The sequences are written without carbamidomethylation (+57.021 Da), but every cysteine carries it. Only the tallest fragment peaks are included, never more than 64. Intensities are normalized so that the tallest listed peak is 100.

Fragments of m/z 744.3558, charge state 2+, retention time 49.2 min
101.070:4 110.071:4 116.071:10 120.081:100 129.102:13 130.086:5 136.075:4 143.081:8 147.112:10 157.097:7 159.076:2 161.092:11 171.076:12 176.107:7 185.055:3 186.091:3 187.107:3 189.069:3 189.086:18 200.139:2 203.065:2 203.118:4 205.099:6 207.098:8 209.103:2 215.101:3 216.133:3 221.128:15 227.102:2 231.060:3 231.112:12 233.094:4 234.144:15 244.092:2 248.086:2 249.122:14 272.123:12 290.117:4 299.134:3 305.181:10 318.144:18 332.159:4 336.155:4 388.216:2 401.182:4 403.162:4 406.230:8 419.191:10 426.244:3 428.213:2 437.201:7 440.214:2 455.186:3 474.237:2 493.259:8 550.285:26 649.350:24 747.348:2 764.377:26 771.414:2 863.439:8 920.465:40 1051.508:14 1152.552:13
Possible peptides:
  STFTMGVDVGSTASK (confidence 99%)
Formula: C62H102N16O24S | Theoretical neutral mass: 1486.6974 Da | Precursor error: -0.2 ppm | Matched intensity: 84% | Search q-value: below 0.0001 | Protein match: ATPase BadF/BadG/BcrA/BcrD type domain-containing protein (HMPREF9195_01435, A0AA87TER3) | Location: 2-16 | Residues whose order the peaks leave open: S1-T2
Interpreted peaks:
101.070 4 unassigned
110.071 4 unassigned
116.071 10 unassigned
120.081 100 imm(F)
129.102 13 y1-H2O
130.086 5 y1-NH3
136.075 4 unassigned
143.081 8 unassigned
147.112 10 y1
157.097 7 internal GV
159.076 2 internal AS
161.092 11 a2
171.076 12 b2-H2O
176.107 7 unassigned
185.055 3 unassigned
186.091 3 unassigned
187.107 3 internal VD-CO
189.069 3 internal MG
189.086 18 b2
200.139 2 unassigned
203.065 2 unassigned
203.118 4 unassigned
205.099 6 internal TM-CO
207.098 8 unassigned
209.103 2 unassigned
215.101 3 internal VD
216.133 3 y2-H2O
221.128 15 internal TF-CO
227.102 2 unassigned
231.060 3 unassigned
231.112 12 internal TF-H2O
233.094 4 internal TM
234.144 15 y2
244.092 2 unassigned
248.086 2 unassigned
249.122 14 internal TF
272.123 12 internal GVD
290.117 4 internal TMG
299.134 3 unassigned
305.181 10 y3
318.144 18 b3-H2O
332.159 4 unassigned
336.155 4 b3
388.216 2 y4-H2O
401.182 4 unassigned
403.162 4 internal MGVD
406.230 8 y4
419.191 10 b4-H2O
426.244 3 unassigned
428.213 2 unassigned
437.201 7 b4
440.214 2 unassigned
455.186 3 unassigned
474.237 2 unassigned
493.259 8 y5
550.285 26 y6
649.350 24 y7
747.348 2 y8-NH3
764.377 26 y8
771.414 2 unassigned
863.439 8 y9
920.465 40 y10
1051.508 14 y11
1152.552 13 y12

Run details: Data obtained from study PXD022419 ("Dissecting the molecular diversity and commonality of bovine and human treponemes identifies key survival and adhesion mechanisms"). The proteins were cleaved with trypsin. Acquisition was done on Q Exactive.